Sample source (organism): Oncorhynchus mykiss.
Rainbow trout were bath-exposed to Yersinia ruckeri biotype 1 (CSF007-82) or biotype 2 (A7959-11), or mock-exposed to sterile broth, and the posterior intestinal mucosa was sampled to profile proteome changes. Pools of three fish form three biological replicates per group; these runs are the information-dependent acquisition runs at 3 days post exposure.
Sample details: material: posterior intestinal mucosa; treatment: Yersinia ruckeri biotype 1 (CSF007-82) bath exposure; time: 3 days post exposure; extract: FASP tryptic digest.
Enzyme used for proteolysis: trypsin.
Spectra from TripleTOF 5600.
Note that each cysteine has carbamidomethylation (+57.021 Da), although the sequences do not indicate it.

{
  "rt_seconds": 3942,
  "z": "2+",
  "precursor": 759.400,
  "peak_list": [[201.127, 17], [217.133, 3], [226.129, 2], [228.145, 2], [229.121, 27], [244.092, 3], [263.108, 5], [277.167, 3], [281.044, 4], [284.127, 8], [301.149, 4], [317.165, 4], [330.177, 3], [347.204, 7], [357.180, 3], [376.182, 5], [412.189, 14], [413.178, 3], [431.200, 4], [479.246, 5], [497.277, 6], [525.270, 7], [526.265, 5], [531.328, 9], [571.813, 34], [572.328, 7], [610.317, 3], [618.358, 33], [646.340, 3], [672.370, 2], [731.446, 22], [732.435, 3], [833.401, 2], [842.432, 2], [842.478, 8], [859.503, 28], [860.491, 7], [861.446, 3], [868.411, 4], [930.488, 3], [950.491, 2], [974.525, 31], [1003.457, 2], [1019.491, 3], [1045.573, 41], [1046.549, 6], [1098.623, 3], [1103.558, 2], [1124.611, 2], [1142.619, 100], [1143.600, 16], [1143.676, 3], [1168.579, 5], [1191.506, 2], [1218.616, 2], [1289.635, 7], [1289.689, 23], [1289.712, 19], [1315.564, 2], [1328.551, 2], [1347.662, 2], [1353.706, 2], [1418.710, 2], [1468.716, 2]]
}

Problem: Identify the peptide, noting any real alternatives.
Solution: VEFPADQLSALTAR (high, 99%)

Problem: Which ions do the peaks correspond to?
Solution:
- 201.127: a2
- 228.145: y2-H2O
- 229.121: b2
- 244.092: int DQ
- 284.127: int PAD
- 330.177: y3-NH3
- 347.204: y3
- 357.180: int DQL
- 376.182: b3
- 479.246: y9-NH3^2
- 525.270: int PADQL
- 526.265: b5-H2O
- 531.328: y5
- 571.813: y11^2
- 618.358: y6
- 731.446: y7
- 842.478: y8-NH3
- 859.503: y8
- 974.525: y9
- 1045.573: y10
- 1124.611: y11-H2O
- 1142.619: y11
- 1289.689: y12
- 1418.710: y13